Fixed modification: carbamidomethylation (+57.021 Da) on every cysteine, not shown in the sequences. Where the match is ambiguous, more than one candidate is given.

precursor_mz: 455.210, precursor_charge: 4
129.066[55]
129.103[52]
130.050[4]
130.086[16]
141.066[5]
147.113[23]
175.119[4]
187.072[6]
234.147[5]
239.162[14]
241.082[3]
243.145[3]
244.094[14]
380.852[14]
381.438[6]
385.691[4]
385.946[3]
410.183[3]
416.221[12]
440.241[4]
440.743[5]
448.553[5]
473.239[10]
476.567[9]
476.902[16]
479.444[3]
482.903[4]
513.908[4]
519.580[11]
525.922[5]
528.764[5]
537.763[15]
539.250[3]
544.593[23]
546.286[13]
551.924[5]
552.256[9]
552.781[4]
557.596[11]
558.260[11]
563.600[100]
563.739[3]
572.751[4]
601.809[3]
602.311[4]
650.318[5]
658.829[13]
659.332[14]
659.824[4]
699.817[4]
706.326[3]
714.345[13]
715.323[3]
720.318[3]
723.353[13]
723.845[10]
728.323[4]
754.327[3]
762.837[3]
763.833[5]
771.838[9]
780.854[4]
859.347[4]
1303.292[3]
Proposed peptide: GAGGEEN[Deamidated]KENERPSAGSK [0.85] / GAGGEENKENERPSAGSK selected as M+1 [0.15]
The extra dalton could be deamidation or an isotope peak.
Elemental formula: C71H116N24O32
Calculated monoisotopic mass: 1816.8187 Da
Backbone bonds with an ion: 11 of 17
Protein: Signal recognition particle subunit SRP68 (SRP68, Q9UHB9)
Protein positions: 32-49
Organism: Homo sapiens
Neutral mass: 1816.811 Da
Order not fixed by the main ion series: G1-A2, E11-R12, P13-G16
Ion assignments under the best match:
ion	m/z
y1	147.113
y2	234.147
y6	546.286
y8(2+)	416.221
y9(2+)	473.239
y10(2+)	537.763
y11(2+)	601.809
y12(2+)	659.332
y13(2+)	723.845
y13(3+)	482.903
y14(3+)	525.922
b2	129.066
y1-H2O	129.103
y1-NH3	130.086
y10-H2O(2+)	528.764
y12-H2O(2+)	650.318
y13-NH3(2+)	715.323
b14-NH3(2+)	720.318
int(GGE)	244.094
y11(2+) iso1	602.311

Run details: The sample was taken from Homo sapiens. The sample: material: cultured cells; medium: RPMI 1640 with 10% fetal calf serum. Enzymatic digestion was performed using trypsin. Precursor fragmentation: HCD.